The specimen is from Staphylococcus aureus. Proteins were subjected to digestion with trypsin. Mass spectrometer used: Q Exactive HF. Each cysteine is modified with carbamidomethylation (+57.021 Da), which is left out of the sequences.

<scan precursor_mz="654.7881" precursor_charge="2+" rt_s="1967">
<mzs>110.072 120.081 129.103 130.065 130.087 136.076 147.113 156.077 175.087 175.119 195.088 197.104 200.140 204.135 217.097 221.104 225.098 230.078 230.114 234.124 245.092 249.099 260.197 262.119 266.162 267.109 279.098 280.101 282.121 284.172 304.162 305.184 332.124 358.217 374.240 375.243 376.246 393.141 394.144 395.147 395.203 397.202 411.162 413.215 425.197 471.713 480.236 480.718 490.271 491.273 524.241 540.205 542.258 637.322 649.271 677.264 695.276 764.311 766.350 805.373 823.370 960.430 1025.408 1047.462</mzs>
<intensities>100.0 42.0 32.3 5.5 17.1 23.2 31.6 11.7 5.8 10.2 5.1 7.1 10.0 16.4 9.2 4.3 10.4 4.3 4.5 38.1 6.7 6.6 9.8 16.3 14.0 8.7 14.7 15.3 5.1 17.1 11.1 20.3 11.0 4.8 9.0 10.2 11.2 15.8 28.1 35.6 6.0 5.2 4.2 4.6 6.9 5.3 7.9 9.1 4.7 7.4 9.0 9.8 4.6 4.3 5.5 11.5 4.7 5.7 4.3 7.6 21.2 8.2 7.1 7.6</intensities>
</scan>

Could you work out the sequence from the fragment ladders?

In neutral form, the 2+ precursor at m/z 654.7881 has a mass of 1307.562 Da.

y series, read from the C-terminus, starting from water plus a proton (19.018):
y1 147.113: +128.095 = K
y2 284.172: +137.059 = H
y3 413.215: +129.043 = E
y4 542.258: +129.043 = E
y6 766.350: +224.092 = a mass that would fit H + S
y7 823.370: +57.020 = G
y8 960.430: +137.060 = H
y9 1047.462: +87.032 = S
Gap between the last y ion and the whole peptide (MH+): 261.11 = a mass that would fit F + N

b-ion ladder, read starting at the N-terminus, from a single proton (1.007):
b2 262.119: +261.112 = a mass that would fit F + N
b 1025.408: +763.289 = residues left unassigned
Spacing between the final b ion and MH+ minus water: 265.15 = a mass that would fit H + K

The steps fix [261.112]SHG[224.092]EEHK, where a mass stands for residues that they leave open.

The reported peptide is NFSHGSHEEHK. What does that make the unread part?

NF weighs 261.111, for the gap of 261.112.
SH weighs 224.091, for the gap of 224.092.
The whole peptide comes to 1307.564 Da, against 1307.562 measured.

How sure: confident
Fragment annotation:
y1 +K 147.113
y2 +H 284.172
y3 +E 413.215
y4 +E 542.258
y6 +SH 766.350
y7 +G 823.370
y8 +H 960.430
y8++ 480.718
y9 +S 1047.462
b2 +NF 262.119
b9 1025.408
y1-H2O 129.103
y1-NH3 130.087
y2-H2O 266.162
y3-H2O 395.203
y8-H2O++ 471.713
b2-NH3 245.092
b3-NH3 332.124
a2 234.124
internal-HG 195.088
internal-SH-CO 197.104
internal-SH 225.098
internal-HE-H2O 249.099
internal-HE 267.109
internal-SHG 282.121
internal-GSHE 411.162
imm H 110.072
imm F 120.081